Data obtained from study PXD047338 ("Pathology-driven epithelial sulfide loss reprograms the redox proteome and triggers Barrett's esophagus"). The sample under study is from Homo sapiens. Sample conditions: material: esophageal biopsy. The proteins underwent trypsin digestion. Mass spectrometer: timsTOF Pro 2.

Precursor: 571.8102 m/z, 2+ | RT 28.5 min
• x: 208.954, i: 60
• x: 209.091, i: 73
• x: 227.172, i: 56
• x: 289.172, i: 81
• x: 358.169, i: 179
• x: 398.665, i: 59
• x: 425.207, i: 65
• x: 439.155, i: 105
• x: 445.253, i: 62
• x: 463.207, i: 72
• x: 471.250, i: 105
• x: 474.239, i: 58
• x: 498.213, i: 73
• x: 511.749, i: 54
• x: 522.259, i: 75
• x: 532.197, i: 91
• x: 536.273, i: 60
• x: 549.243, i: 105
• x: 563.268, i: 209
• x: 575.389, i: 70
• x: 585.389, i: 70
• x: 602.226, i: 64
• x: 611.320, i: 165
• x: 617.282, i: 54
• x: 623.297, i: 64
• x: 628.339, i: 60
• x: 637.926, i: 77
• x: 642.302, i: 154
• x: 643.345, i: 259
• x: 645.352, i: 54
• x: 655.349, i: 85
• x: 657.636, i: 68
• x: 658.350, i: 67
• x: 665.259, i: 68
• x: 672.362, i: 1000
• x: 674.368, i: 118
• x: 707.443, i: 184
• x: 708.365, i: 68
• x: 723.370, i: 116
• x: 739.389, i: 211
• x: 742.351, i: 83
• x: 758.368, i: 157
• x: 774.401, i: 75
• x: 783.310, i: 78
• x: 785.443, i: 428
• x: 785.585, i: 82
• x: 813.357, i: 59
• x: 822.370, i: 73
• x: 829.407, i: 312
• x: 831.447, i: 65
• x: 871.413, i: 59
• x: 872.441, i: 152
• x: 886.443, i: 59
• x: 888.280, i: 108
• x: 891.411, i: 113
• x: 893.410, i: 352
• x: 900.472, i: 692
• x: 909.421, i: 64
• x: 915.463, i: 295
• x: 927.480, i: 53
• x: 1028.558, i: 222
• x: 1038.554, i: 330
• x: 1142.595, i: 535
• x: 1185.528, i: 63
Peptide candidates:
1) NKDLPESALR: 90%
PTMs: none
Explained intensity: 28%
Bonds covered: 4 of 9
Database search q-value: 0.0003
From protein: Bifunctional purine biosynthesis protein ATIC (ATIC, P31939)
Position in protein: 407-416
Measured neutral mass: 1141.606 Da
Fragment assignments:
| m/z | ion |
|---|---|
| 672.362 | y6 |
| 785.443 | y7 |
| 900.472 | y8 |
| 1028.558 | y9 |
| 358.169 | b3 |
| 471.250 | b4 |